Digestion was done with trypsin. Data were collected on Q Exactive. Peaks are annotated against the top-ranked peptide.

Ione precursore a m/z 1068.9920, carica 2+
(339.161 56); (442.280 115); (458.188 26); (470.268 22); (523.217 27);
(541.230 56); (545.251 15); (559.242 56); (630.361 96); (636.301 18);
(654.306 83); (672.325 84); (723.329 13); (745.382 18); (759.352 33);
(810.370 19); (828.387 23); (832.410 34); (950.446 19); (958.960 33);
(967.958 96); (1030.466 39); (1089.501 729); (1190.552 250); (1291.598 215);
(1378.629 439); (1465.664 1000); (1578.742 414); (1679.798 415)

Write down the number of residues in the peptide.
It contains 21 residues.

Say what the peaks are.
442.280 [y4], 458.188 [b5], 541.230 [b6-H2O], 545.251 [y10^2+], 559.242 [b6], 630.361 [y6], 654.306 [b7-H2O], 672.325 [b7], 745.382 [y7], 759.352 [b8], 828.387 [b9-H2O], 832.410 [y8], 958.960 [y19-H2O^2+], 967.958 [y19^2+], 1030.466 [b11-H2O], 1089.501 [y10], 1190.552 [y11], 1291.598 [y12], 1378.629 [y13], 1465.664 [y14], 1578.742 [y15], 1679.798 [y16]

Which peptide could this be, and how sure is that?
{"SDPSATLSSTTPC[+57.0215]SDSTPLGR": "99%"}